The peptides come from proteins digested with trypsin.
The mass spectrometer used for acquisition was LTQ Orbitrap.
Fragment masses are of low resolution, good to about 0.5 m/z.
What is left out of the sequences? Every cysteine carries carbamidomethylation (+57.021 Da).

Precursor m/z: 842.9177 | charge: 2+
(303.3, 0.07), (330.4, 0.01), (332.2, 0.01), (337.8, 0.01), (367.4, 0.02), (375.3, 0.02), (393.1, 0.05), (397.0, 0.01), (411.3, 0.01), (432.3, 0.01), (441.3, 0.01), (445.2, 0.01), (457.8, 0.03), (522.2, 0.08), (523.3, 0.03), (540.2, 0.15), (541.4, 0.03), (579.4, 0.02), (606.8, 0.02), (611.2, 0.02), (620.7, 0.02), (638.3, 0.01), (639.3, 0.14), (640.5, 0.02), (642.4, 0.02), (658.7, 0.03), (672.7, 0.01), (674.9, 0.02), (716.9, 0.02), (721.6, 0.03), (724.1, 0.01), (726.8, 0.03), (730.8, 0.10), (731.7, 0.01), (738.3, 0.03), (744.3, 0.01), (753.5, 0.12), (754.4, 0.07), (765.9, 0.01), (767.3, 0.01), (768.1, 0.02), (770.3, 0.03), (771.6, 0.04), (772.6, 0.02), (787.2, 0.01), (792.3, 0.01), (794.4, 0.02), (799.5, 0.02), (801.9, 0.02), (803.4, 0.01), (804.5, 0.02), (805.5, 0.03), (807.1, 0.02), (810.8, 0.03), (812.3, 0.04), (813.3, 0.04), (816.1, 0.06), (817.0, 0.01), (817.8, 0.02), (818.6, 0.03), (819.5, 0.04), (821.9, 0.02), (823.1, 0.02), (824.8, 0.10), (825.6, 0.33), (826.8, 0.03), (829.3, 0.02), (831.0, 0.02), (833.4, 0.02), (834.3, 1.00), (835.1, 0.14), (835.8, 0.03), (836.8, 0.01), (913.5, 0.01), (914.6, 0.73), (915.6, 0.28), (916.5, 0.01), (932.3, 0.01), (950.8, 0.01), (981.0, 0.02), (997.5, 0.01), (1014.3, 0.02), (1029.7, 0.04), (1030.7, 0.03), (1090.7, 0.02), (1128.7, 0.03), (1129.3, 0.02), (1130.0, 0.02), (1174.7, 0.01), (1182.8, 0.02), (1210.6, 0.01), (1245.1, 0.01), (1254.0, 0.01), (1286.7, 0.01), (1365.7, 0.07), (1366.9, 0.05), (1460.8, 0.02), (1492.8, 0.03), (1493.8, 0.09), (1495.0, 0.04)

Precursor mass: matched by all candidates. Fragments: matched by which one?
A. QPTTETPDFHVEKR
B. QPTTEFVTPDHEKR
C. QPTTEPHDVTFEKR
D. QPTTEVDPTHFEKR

QPTTEVDPTHFEKR, option D. How many b and y ions does each candidate match? 6 for A, 8 for B, 6 for C and 12 for D.

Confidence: 0.99
Annotation: y2 at 303.3, y7++ at 457.8, b5-NH3 at 540.2, b5-NH3 isotope at 541.4, b6-NH3 at 639.3, b6-NH3 isotope at 640.5, y12++ at 730.8, b7-H2O at 753.5, b7 at 771.6, b7 isotope at 772.6, y6-H2O at 799.5, precursor-H2O++ at 834.3, y7 at 914.6, y7 isotope at 915.6, y8 at 1029.7, y8 isotope at 1030.7, y9 at 1128.7, b12-NH3 at 1365.7, b13-H2O at 1492.8, b13-NH3 at 1493.8